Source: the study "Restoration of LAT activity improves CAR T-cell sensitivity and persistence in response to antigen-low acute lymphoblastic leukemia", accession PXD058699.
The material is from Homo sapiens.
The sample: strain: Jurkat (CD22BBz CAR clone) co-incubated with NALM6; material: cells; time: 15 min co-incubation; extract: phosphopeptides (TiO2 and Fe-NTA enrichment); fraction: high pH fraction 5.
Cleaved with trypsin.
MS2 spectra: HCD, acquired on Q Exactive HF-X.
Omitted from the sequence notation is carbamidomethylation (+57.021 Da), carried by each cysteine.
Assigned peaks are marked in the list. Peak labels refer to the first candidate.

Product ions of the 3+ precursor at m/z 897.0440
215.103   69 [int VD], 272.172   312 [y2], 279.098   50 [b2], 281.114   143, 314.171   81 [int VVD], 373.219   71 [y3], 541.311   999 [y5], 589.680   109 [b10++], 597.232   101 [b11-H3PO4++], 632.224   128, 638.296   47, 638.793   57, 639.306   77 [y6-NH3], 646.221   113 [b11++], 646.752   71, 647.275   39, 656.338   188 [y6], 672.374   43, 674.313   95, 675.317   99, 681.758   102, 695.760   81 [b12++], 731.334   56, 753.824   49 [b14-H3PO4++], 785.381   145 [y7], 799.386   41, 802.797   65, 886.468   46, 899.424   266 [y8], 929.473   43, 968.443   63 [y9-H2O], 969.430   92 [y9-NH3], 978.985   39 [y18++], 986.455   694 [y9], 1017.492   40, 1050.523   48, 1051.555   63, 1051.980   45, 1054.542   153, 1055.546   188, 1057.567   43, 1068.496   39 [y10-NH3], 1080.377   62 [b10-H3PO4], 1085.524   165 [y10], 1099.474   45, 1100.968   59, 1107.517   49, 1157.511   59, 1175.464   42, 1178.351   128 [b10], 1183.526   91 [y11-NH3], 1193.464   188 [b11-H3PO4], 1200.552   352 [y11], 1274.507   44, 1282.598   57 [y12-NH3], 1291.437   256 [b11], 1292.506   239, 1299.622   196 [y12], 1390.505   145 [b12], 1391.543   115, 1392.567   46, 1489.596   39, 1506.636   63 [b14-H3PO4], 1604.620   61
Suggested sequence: YDS(ph)DGDKSDDLVVDVSNEDPATPR 60% or YDSDGDKS(ph)DDLVVDVSNEDPATPR 35%
Same sequence; the site is what is uncertain.
Protein: Transducin-like enhancer protein 3 (TLE3, Q04726)
Location: 238-261
Protein's organism: Homo sapiens